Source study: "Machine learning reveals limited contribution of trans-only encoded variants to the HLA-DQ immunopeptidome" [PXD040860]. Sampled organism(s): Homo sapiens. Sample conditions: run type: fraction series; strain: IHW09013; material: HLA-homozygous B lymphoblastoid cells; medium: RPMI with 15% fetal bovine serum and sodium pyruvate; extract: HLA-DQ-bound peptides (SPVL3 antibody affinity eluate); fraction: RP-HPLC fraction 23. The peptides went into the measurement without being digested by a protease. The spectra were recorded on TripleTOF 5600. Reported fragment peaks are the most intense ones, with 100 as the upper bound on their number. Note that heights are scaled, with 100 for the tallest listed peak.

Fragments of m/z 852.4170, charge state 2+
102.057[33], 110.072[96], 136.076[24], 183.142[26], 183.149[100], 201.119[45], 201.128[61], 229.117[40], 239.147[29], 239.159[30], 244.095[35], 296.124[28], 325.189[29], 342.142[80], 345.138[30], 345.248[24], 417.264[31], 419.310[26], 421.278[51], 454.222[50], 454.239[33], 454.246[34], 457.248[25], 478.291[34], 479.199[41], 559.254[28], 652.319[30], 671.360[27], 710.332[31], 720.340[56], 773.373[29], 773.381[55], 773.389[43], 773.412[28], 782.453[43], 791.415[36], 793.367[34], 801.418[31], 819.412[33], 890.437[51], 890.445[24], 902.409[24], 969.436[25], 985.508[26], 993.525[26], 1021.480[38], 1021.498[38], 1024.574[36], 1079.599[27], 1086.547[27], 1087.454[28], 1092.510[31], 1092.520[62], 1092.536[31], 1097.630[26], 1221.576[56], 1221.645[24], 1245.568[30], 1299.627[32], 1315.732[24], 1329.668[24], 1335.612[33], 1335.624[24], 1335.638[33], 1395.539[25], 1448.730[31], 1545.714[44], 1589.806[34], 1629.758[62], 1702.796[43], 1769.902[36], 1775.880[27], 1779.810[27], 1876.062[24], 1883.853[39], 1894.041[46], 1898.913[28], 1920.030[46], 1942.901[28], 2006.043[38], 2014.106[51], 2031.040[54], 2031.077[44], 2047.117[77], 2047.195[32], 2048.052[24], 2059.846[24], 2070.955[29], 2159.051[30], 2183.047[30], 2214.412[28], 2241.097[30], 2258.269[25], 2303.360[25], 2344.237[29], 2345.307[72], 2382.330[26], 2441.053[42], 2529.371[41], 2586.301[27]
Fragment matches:
  342.14 y3
  479.20 y4
  720.34 y6
  819.41 y7
  890.45 y8
  1021.48 y9
  1092.52 y10
  1221.58 y11
  1335.61 y12
  773.38 y14 2+
  110.07 Imm-H
Leading candidate: SAPLNEAMAVLQHHDA
Certainty: 99%
Molecular formula: C72H114N22O24S
Calculated mass: 1702.8097 Da
Error: +5.7 ppm
Backbone bonds with an ion: 10 of 15
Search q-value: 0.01
Protein match: Lysosomal alpha-mannosidase (MAN2B1, O00754)
Taxon: Homo sapiens
Residues whose order the peaks leave open: S1-A2, P3-L4, L11-Q12, H14-A16